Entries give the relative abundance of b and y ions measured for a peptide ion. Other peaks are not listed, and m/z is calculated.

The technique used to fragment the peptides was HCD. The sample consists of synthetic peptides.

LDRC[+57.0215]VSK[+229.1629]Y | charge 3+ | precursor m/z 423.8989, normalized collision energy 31
182.081 45 y1
229.118 4 b2
273.129 4 b4++
366.179 4 b6++
385.219 10 b3
521.289 35 y6++
539.339 78 y2
544.808 67 b7++
545.250 15 b4
578.803 100 y7++
626.371 81 y3
644.318 10 b5
725.440 4 y4
731.350 3 b6
885.470 4 y5

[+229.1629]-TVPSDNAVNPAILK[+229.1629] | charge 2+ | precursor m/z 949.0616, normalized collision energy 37
331.218 100 b1
376.276 66 y1
430.286 86 b2
489.360 52 y2
602.444 21 y3
614.371 5 b4
729.398 37 b5
770.534 71 y5
843.441 17 b6
884.577 29 y6
914.478 29 b7
983.645 8 y7
1013.547 19 b8
1054.682 4 y8
1127.589 26 b9
1168.725 8 y9
1224.642 2 b10
1283.752 2 y10
1295.679 7 b11
1370.784 2 y11
1408.763 6 b12
1467.837 15 y12
1521.847 2 b13

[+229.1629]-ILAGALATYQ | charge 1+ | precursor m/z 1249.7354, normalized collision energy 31
147.076 4 y1
310.140 6 y2
343.254 51 b1
456.338 46 b2
527.375 46 b3
584.397 42 b4
655.434 98 b5
768.518 100 b6
839.555 97 b7
940.603 55 b8
1103.666 18 b9

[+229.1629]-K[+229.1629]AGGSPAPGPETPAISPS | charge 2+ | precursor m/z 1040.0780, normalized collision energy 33
203.103 68 y2
290.135 41 y3
403.219 2 y4
571.309 34 y6
587.428 17 b1
591.356 32 b9++
639.882 3 b10++
658.465 8 b2
672.356 5 y7
704.403 52 b11++
715.487 5 b3
754.927 96 b12++
772.508 8 b4
803.454 5 b13++
838.972 66 b14++
859.540 30 b5
895.514 22 b15++
898.452 2 y9
939.030 16 b16++
956.593 2 b6
1027.630 100 b7
1052.526 9 y11
1124.683 1 b8
1181.704 17 b9
1220.616 1 y13
1407.800 8 b11
1508.847 10 b12

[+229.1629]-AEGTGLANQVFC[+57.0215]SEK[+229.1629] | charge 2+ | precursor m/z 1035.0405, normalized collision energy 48
301.207 100 b1
376.276 51 y1
430.250 82 b2
487.271 42 b3
505.318 10 y2
588.319 48 b4
592.350 14 y3
645.341 90 b5
752.381 8 y4
758.425 41 b6
829.462 18 b7
899.449 8 y5
943.505 19 b8
998.518 2 y6
1071.563 6 b9

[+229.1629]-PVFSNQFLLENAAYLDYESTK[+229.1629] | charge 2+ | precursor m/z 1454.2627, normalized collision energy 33
376.276 58 y1
426.291 51 b2
477.323 24 y2
564.355 69 y3
573.360 44 b3
660.392 23 b4
693.398 23 y4
774.435 23 b5
856.461 100 y5
902.493 47 b6
971.488 52 y6
1049.562 57 b7
1084.572 33 y7
1162.646 49 b8
1247.636 26 y8
1275.730 44 b9
1318.673 21 y9
1389.710 15 y10
1404.772 34 b10
1503.753 15 y11
1589.853 10 b12
1632.795 15 y12

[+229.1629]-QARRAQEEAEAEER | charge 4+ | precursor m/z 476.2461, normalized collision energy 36
175.119 71 y1
252.624 6 y4++
304.162 100 y2
314.193 7 b6+++
357.207 27 b7+++
400.221 47 b8+++
406.756 11 b5++
423.900 22 b9+++
433.204 28 y3
466.914 72 b10+++
490.593 41 b11+++
504.241 62 y4
533.608 65 b12+++
576.622 23 b13+++
599.828 9 b8++
633.284 40 y5
635.347 16 b9++
699.868 42 b10++
704.321 33 y6
735.387 19 b11++
799.908 10 b12++
833.364 15 y7

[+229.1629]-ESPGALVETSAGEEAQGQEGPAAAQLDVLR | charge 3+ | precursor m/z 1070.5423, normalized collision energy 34
175.119 29 y1
288.203 21 y2
359.213 8 b1
387.271 35 y3
446.245 27 b2
502.298 25 y4
527.306 5 y10++
600.319 7 b4
615.382 23 y5
671.356 59 b5
743.441 21 y6
784.440 89 b6
814.478 58 y7
883.509 82 b7
885.515 35 y8
1012.551 61 b8
1053.605 56 y10
1110.627 100 y11
1113.599 24 b9
1200.631 17 b10
1239.669 42 y12
1271.668 22 b11
1328.690 10 b12
1367.728 6 y13
1424.749 52 y14
1457.732 17 b13
1552.808 9 y15
1586.775 9 b14
1657.812 7 b15

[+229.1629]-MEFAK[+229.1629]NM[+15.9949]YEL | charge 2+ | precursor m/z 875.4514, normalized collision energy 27
361.211 19 b1
490.253 26 b2
533.312 12 b5++
590.333 14 b6++
637.322 13 b3
663.851 24 b7++
708.359 11 b4
745.383 36 b8++
809.904 100 b9++
1042.544 7 y6
1065.617 7 b5
1113.581 5 y7
1260.650 10 y8
1389.692 6 y9

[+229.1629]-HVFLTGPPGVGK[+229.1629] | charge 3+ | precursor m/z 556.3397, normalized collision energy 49
184.118 2 b1++
233.652 3 b2++
307.187 6 b3++
343.724 7 y5++
367.229 100 b1
376.276 11 y1
392.250 3 y6++
433.297 51 y2
466.298 79 b2
532.366 13 y3
589.387 41 y4
613.366 40 b3
686.440 43 y5
726.450 8 b4
783.493 4 y6
884.519 3 b6

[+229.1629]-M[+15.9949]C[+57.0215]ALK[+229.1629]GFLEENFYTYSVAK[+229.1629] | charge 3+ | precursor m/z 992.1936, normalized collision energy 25
376.276 45 y1
447.313 66 y2
539.811 15 b5++
546.381 23 y3
633.413 37 y4
641.856 12 b7++
698.398 20 b8++
762.920 34 b9++
796.477 52 y5
827.441 36 b10++
884.462 49 b11++
897.524 100 y6
957.997 96 b12++
1039.528 55 b13++
1060.588 51 y7
1090.052 58 b14++
1171.584 33 b15++
1207.656 23 y8
1215.100 23 b16++
1219.672 18 y17++
1264.634 28 b17++
1300.152 29 b18++

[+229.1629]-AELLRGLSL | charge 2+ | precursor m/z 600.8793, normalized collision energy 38
132.102 23 y1
219.134 100 y2
301.207 44 b1
332.218 3 y3
386.258 2 y7++
406.763 96 b5++
430.250 71 b2
435.274 27 b6++
491.816 29 b7++
535.332 66 b8++
543.334 95 b3
545.341 14 y5
656.418 59 b4
658.425 20 y6
771.509 35 y7
812.519 1 b5
900.551 26 y8

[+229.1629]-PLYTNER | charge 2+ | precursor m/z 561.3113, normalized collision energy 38
175.119 100 y1
304.162 7 y2
327.223 2 b1
418.204 5 y3
440.307 52 b2
519.252 9 y4
603.370 46 b3
682.315 20 y5
704.418 24 b4
795.400 13 y6
818.461 24 b5
947.504 25 b6